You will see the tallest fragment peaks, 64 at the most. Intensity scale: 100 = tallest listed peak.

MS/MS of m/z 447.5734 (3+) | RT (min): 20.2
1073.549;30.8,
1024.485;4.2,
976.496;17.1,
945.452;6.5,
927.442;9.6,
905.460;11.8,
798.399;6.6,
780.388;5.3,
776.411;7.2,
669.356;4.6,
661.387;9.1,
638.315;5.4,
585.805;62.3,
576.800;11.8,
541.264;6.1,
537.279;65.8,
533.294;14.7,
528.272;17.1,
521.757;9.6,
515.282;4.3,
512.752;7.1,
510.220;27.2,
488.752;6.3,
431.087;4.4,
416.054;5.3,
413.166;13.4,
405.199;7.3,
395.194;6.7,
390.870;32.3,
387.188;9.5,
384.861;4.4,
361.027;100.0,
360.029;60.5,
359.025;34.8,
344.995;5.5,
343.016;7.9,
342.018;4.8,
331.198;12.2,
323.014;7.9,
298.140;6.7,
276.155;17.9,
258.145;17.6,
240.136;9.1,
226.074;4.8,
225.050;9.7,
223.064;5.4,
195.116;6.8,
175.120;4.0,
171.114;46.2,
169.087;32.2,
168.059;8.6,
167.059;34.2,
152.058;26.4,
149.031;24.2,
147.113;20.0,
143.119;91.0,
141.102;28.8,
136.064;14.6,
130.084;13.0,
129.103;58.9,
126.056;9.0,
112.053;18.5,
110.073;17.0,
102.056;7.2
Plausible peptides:
* VAPPAEDKKEEK | 0.99
Modifications: none | Chemical formula: C58H97N15O21 | Calculated mass: 1339.6983 Da | Precursor error: +0.0 ppm | Matched intensity: 55% | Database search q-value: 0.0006 | Measured neutral mass: 1339.698 Da | Residues whose order the peaks leave open: V1-A2
Labelled peaks:
102.056  immonium E
129.103  y1-H2O
130.084  y1-NH3
143.119  a2
147.113  y1
171.114  b2
258.145  y2-H2O
276.155  y2
298.140  internal-PAE
331.198  y5++
387.188  y3-H2O
390.870  y10+++
395.194  internal-PPAE
405.199  y3
413.166  internal-PAED
488.752  y8++
510.220  internal-PPAED
515.282  y4-H2O
528.272  y9-H2O++
533.294  y4
537.279  y9++
541.264  internal-PAEDK
576.800  y10-H2O++
585.805  y10++
638.315  internal-PPAEDK
661.387  y5
669.356  internal-PAEDKK
776.411  y6
905.460  y7
976.496  y8
1073.549  y9

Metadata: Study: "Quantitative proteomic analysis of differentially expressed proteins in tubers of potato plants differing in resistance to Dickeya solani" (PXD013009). The sample material stems from Solanum tuberosum. Sample details: material: tuber tissue. The proteins underwent trypsin digestion. Tandem mass spectra were obtained on Q Exactive.